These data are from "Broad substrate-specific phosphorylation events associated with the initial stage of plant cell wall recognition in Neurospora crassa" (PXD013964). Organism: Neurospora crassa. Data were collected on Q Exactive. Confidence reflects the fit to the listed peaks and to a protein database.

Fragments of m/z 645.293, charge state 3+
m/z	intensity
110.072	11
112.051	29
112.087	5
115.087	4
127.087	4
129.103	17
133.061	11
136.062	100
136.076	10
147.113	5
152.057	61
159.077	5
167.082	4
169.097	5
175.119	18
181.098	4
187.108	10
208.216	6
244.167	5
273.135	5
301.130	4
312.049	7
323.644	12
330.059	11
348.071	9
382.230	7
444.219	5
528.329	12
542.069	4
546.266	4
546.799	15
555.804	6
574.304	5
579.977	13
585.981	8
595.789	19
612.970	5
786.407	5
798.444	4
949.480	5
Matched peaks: no assignments
Assignment: no confident match